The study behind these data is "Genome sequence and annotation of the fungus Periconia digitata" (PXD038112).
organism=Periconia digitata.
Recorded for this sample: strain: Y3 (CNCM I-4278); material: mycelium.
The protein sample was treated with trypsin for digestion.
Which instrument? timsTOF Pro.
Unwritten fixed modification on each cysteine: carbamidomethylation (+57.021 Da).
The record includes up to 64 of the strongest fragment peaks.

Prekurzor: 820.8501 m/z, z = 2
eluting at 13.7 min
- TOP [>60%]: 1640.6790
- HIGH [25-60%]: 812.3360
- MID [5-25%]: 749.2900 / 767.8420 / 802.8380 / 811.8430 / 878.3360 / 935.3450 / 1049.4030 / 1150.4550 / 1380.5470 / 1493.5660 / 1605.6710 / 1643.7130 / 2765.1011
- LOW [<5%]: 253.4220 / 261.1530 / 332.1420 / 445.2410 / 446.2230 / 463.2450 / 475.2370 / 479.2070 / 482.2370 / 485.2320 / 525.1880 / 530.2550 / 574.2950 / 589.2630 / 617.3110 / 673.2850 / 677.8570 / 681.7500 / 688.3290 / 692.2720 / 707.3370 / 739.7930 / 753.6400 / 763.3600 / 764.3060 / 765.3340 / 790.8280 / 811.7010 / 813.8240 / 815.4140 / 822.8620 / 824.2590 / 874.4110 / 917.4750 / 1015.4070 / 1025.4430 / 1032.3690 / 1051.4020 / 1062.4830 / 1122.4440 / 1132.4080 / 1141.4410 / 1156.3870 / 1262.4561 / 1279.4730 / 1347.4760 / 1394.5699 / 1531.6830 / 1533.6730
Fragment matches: 1640.6790 (p) | 812.3360 (p-NH3²⁺) | 1380.5470 (y(12)) | 811.8430 (p-H2O²⁺) | 1150.4550 (y(10)) | 935.3450 (y(8)) | 749.2900 (y(6)) | 1049.4030 (y(9)) | 878.3360 (y(7)) | 1262.4561 (y(11)-NH3) | 1279.4730 (y(11)) | 874.4110 (b(8)-H2O) | 688.3290 (b(6)-H2O) | 763.3600 (b(7)) | 574.2950 (b(5)-H2O) | 764.3060 (y(13)²⁺) | 589.2630 (y(5)) | 1032.3690 (y(9)-NH3) | 479.2070 (int FTET) | 332.1420 (int TET) | 261.1530 (b(2))
Putative IDs:
  LFTETNGECNDNAR (prob. 0.99)
PTMs: only the fixed ones | Molecular formula: C65H101N21O27S | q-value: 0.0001 | From protein: Peroxidase (PDIGIT_LOCUS11590, A0A9W4UPK3) | Measured neutral mass: 1639.686 Da